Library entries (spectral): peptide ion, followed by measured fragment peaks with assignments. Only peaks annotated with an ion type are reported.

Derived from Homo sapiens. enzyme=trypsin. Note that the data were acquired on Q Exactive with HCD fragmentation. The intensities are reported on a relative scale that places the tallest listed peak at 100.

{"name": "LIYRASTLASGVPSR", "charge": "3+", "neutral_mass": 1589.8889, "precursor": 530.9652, "masses": [131.081, 136.076, 157.133, 158.092, 159.077, 175.119, 180.106, 185.092, 185.129, 187.144, 197.129, 198.087, 199.181, 215.139, 216.098, 227.175, 244.130, 245.124, 262.152, 284.161, 342.177, 359.204, 385.216, 458.273, 515.294, 584.320, 602.326, 617.372, 655.353, 673.363, 704.406, 768.440, 769.429, 786.446, 787.438, 869.483, 887.489, 956.509, 974.524, 1045.566], "heights": [3, 21, 4, 3, 3, 16, 9, 3, 4, 4, 1, 5, 46, 3, 3, 48, 3, 4, 4, 5, 29, 75, 6, 10, 56, 5, 100, 6, 10, 83, 2, 4, 8, 15, 11, 2, 5, 1, 8, 3], "ion": ["int(AS-CO)", "Y immonium", "int(LA-CO)", "y1-NH3", "int(AS)", "y1", "y3++", "int(PS)", "int(LA)", "int(TL-CO)", "int(VP)", "int(ASG-H2O)", "a2", "int(TL)", "int(ASG)", "b2", "int(SGV)", "y2-NH3", "y2", "int(VPS)", "y3-NH3", "y3", "y8-NH3++", "y4", "y5", "y6-H2O", "y6", "b5", "y7-H2O", "y7", "b6", "y8-H2O", "y8-NH3", "y8", "b7-H2O", "y9-H2O", "y9", "y10-H2O", "y10", "y11"]}
How sure: high, 90%